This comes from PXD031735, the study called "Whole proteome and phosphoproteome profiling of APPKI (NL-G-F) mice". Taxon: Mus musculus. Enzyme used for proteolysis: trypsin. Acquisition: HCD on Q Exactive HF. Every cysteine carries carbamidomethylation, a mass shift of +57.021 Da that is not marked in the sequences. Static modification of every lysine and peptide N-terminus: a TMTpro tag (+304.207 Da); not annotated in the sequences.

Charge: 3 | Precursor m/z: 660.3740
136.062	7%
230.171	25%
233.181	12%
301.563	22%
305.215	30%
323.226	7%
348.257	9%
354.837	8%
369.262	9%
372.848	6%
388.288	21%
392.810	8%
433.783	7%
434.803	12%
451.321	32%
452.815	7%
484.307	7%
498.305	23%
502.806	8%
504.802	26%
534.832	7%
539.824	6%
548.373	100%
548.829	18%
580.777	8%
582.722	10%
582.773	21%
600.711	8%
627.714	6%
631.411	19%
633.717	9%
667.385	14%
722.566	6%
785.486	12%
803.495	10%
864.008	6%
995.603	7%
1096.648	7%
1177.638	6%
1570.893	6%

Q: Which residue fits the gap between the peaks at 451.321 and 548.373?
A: The interval measures 97.052 and matches proline (P), residue mass 97.053.

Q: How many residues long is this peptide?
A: 9 residues long.

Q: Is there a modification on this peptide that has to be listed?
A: Yes. Modification entry: phosphorylation on T7.

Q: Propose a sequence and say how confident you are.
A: KEETPGT[Phospho]PK (0.95)

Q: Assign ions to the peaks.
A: intact tag 305.215 | b1 2+ 369.262 | b2 2+ 433.783 | y1 451.321 | b3 2+ 498.305 | b4-H2O 2+ 539.824 | y2 548.373 | b4 2+ 548.829 | precursor-H3PO4 3+ 627.714 | y3-H3PO4 631.411 | b7-H3PO4 2+ 667.385 | y5-H3PO4 785.486 | b3 995.603 | b4 1096.648

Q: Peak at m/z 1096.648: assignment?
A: The ion b4 gives the peak at m/z 1096.648; it corresponds to the first 4 residues (KEET), charge 1+.